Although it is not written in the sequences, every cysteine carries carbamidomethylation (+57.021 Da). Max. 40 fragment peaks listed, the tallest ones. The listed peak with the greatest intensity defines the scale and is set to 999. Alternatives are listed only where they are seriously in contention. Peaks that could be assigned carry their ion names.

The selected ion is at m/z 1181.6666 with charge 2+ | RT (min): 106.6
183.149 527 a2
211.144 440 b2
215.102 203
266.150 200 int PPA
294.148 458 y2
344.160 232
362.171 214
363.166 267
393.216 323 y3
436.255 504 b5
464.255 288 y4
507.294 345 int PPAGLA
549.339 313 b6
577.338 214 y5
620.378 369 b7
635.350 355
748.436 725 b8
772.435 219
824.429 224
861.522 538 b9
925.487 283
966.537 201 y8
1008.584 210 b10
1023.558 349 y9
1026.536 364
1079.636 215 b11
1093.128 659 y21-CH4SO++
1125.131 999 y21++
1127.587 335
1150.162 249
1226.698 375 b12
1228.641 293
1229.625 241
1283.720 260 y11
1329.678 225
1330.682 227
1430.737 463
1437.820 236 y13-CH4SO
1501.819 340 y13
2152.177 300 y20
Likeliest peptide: IPPAGLAQIFAFIGFLELAVM(+15.99)K (confidence 99%)
PTMs: oxidation on M21
Molecular formula: C115H180N24O27S
Theoretical neutral mass: 2361.3170 Da
Intensity explained: 68%
Bonds covered: 16 of 21
Precursor neutral mass: 2361.319 Da
Residues whose order the peaks leave open: P3-G5, F15-E17, M21-K22

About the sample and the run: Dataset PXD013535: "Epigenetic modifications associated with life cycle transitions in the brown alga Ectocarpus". Sample source (organism): Ectocarpus siliculosus. The digesting enzyme was trypsin. The fragmentation method was HCD, and the measurements were made on Q Exactive HF-X.